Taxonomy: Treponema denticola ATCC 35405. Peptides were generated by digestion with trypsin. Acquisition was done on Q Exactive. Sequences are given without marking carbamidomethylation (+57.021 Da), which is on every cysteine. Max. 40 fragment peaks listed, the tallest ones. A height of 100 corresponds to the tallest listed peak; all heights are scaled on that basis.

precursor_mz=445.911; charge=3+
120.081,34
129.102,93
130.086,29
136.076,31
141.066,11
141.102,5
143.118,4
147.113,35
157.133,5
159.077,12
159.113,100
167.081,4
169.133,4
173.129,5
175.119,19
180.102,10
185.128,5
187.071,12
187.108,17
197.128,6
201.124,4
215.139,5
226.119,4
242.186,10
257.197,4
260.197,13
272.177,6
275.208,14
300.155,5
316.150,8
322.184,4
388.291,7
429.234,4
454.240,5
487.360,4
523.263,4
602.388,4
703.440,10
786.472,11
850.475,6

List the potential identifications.
* SVGEIM(ox)TDVLKK | 0.99

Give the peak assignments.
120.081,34 ?
129.102,93 y1-H2O
130.086,29 y1-NH3
136.076,31 ?
141.066,11 ?
141.102,5 ?
143.118,4 ?
147.113,35 y1
157.133,5 ?
159.077,12 ?
159.113,100 a2
167.081,4 ?
169.133,4 ?
173.129,5 ?
175.119,19 ?
180.102,10 ?
185.128,5 ?
187.071,12 ?
187.108,17 b2
197.128,6 ?
201.124,4 ?
215.139,5 ?
226.119,4 b3-H2O
242.186,10 ?
257.197,4 y2-H2O
260.197,13 ?
272.177,6 ?
275.208,14 y2
300.155,5 internal GEI
316.150,8 internal TDV
322.184,4 ?
388.291,7 y3
429.234,4 internal TDVL
454.240,5 ?
487.360,4 y4
523.263,4 ?
602.388,4 y5
703.440,10 y6
786.472,11 y7-CH4SO
850.475,6 y7

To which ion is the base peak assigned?
m/z 159.113 is due to a2, that is, the first 2 residues (SV), charge 1+, minus CO.

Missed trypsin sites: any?
missed=1; after K11.

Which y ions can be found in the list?
y1, y2, y3, y4, y5, y6 and y7.

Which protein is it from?
DNA-directed RNA polymerase subunit beta (rpoB, Q73JJ7), residues 413 to 424.